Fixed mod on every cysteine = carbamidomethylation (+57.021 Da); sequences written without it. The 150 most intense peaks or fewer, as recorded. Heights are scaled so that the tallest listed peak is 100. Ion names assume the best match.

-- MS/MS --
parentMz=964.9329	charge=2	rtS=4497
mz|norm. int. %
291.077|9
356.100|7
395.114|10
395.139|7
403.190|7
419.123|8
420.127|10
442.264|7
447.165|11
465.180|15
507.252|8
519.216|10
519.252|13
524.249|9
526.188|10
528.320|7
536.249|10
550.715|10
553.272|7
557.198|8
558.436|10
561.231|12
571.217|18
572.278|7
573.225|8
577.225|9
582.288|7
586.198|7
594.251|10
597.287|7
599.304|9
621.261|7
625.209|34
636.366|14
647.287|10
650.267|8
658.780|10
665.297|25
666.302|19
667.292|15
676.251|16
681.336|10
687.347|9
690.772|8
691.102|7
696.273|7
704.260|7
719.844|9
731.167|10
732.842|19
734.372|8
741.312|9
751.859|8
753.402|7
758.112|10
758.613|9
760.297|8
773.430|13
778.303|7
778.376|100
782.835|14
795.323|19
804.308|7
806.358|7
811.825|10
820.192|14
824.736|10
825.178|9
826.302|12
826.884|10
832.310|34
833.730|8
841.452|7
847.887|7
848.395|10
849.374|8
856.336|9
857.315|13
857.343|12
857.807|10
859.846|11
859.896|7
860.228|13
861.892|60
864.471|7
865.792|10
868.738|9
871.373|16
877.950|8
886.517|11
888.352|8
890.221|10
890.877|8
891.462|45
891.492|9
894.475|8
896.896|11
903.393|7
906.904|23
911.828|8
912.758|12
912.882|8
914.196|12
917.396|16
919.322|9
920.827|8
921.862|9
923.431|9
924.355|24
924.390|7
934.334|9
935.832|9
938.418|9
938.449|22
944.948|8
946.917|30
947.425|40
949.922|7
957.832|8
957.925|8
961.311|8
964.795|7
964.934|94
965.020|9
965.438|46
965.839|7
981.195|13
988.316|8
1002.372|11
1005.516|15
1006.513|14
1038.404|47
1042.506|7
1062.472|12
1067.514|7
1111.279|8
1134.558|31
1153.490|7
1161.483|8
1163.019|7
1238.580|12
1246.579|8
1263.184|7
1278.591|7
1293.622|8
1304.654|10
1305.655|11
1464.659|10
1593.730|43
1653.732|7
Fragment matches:
m/z 465.18: y4
m/z 625.21: y5
m/z 795.32: y7
m/z 924.36: y8
m/z 1038.40: y9
m/z 536.25: b4
m/z 665.30: b5
m/z 778.38: b6
m/z 891.46: b7
m/z 1005.52: b8
m/z 1134.56: b9
m/z 1304.65: b11
m/z 1464.66: b12
m/z 732.84: b12 2+
m/z 1593.73: b13
m/z 861.89: b14 2+
m/z 447.17: y4-H2O
m/z 1246.58: y11-H2O
m/z 519.22: b4-NH3
m/z 647.29: b5-H2O
m/z 896.90: b15-NH3 2+
m/z 964.93: p 2+
m/z 419.12: internal-CEE
m/z 666.30: b5 isotope
m/z 965.44: p 2+ isotope
m/z 1006.51: b8 isotope
m/z 1305.66: b11 isotope
Proposed peptide: KMEFEILNEGLCEEST (confident, 99%)
Molecular formula: C81H129N19O31S2; Precursor error: -1.6 ppm; Explained intensity: 38%; Backbone bonds with an ion: 10 of 15; Neutral mass: 1927.851 Da; Order taken from the database: K1-F4, G10-L11, S15-T16

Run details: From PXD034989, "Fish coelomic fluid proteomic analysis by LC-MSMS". Protease used: trypsin. Spectra from timsTOF Pro.